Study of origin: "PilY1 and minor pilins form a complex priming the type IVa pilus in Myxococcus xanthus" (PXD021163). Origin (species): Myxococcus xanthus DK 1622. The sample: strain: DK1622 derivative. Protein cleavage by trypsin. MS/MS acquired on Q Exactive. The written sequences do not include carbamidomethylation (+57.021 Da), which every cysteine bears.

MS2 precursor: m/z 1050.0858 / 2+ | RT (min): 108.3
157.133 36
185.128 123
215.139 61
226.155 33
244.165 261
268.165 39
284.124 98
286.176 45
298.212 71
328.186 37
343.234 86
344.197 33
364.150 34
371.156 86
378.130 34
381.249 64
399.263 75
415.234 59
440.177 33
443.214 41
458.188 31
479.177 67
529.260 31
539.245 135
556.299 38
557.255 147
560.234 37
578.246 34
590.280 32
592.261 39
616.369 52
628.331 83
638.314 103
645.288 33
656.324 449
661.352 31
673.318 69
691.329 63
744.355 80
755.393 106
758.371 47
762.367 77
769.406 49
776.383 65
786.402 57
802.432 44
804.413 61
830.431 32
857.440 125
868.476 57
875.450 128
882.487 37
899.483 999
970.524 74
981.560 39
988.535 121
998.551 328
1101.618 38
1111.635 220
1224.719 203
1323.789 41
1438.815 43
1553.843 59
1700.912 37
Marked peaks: 244.165 = y2 +PK; 343.234 = y3 +V; 616.369 = y6 +SSV; 802.432 = y8 +GE; 899.483 = y9 +P; 998.551 = y10 +V; 1111.635 = y11 +L; 1224.719 = y12 +L; 1323.789 = y13 +V; 1438.815 = y14 +D; 1553.843 = y15 +D; 1700.912 = y16 +F; 185.128 = b2 +LA; 298.212 = b3 +L; 399.263 = b4 +T; 661.352 = b6 +FD; 776.383 = b7 +D; 875.450 = b8 +V; 988.535 = b9 +L; 1101.618 = b10 +L; 226.155 = y2-H2O; 381.249 = b4-H2O; 758.371 = b7-H2O; 857.440 = b8-H2O; 970.524 = b9-H2O; 157.133 = a2; 215.139 = internal-LT; 268.165 = internal-ALT-H2O; 284.124 = internal-PGE; 286.176 = internal-ALT; 328.186 = internal-DVL; 364.150 = internal-TFD; 371.156 = internal-PGES; 378.130 = internal-FDD; 443.214 = internal-DDVL; 458.188 = internal-PGESS; 479.177 = internal-TFDD; 557.255 = internal-PGESSV
Top hit: LALTFDDVLLVPGESSVVPK
Est. probability: 99%
PTMs: none | Theoretical neutral mass: 2098.1562 Da | Precursor mass error: +0.4 ppm | Intensity explained: 69% | Bond coverage: 14 of 19